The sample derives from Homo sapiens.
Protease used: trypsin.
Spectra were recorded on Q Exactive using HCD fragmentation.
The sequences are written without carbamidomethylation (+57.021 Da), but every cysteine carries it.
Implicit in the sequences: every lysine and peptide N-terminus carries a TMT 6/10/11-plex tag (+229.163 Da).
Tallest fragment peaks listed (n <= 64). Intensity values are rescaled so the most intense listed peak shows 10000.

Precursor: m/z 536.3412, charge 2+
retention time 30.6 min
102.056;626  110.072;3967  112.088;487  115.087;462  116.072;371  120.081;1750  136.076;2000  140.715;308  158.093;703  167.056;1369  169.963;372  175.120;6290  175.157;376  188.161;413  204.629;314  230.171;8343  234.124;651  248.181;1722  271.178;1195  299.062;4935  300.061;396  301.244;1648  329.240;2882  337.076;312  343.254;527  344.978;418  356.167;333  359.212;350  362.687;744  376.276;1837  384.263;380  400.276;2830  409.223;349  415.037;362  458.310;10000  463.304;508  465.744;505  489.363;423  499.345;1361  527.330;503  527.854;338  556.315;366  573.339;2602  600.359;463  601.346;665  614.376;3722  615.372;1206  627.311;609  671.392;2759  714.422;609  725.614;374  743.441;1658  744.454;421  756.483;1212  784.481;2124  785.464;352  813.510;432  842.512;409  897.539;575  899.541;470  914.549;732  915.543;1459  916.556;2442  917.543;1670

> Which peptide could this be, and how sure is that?
VAVN[+0.9840]GLLR 99%

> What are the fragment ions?
175.120 y1
458.310 y4
573.339 y5
743.441 y7
329.240 b1
400.276 b2
499.345 b3
614.376 b4
671.392 b5
784.481 b6
158.093 y1-NH3
271.178 y2-NH3
384.263 y3-NH3
556.315 y5-NH3
301.244 a1
756.483 a6
527.330 precursor-H2O 2+
112.088 immonium R-NH3
230.171 tag ion

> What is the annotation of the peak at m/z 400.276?
m/z 400.276 is identified as b2, representing the first 2 residues (VA), charge 1+.